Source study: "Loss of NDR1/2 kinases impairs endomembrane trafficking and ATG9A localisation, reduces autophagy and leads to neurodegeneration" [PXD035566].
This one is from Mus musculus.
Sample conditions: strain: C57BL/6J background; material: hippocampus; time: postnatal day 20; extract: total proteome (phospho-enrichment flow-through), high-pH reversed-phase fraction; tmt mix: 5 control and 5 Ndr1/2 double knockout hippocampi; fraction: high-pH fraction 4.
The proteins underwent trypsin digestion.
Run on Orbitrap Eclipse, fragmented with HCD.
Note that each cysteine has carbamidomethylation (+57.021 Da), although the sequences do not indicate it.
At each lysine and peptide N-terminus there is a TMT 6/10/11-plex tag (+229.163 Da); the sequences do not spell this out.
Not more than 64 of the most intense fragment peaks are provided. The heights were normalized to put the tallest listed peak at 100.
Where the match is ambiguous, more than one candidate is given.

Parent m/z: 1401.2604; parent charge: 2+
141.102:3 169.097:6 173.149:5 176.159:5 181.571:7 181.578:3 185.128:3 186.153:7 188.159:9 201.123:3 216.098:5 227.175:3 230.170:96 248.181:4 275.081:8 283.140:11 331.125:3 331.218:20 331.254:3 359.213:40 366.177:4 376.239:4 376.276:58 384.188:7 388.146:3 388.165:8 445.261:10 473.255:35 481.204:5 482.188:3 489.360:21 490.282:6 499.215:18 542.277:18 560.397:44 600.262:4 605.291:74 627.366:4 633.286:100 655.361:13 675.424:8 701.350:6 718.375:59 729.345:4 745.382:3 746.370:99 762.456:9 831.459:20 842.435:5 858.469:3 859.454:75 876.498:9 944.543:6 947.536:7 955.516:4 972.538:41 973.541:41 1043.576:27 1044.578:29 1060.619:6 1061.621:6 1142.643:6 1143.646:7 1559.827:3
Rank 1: ENCLILAVTPANTDLANSDALK
Match confidence: 99%
Mods: only the fixed ones | Formula: C115[13C]8H207N29[15N]2O40S | Monoisotopic mass: 2800.5046 Da | Precursor mass error: +0.6 ppm | Matched intensity: 90% | Cleavages seen: 16 of 21 | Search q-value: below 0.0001 | From protein: Dynamin-3 (Dnm3, Q8BZ98) | Location: 167-188 | Taxon: Mus musculus | Precursor neutral mass: 2800.506 Da
Fragment annotation: 633.286: b3 | 746.370: b4 | 230.170: tag ion | 859.454: b5 | 605.291: a3 | 718.375: a4 | 376.276: y1 | 560.397: y3 | 973.541: b6 iso1 | 972.538: b6 | 359.213: b1 | 473.255: b2 | 1044.578: b7 iso1 | 1043.576: b7 | 489.360: y2 | 331.218: a1 | 831.459: a5 | 499.215: internal-PANTD | 283.140: internal-PAN | 445.261: a2 | 762.456: y5 | 876.498: y6 | 388.165: internal-NCL | 675.424: y4 | 275.081: internal-NC | 384.188: internal-TPAN | 1143.646: b8 iso1 | 947.536: y7 | 1061.621: y8 iso1 | 1060.619: y8 | 1142.643: b8 | 169.097: internal-PA | 944.543: a6 | 216.098: internal-NT | 842.435: b5-17 | 729.345: b4-17 | 955.516: b6-17 | 331.125: internal-NTD | 141.102: internal-PA-28 | 227.175: internal-LI | 185.128: internal-LA | 388.146: internal-ANSD | 201.123: internal-VT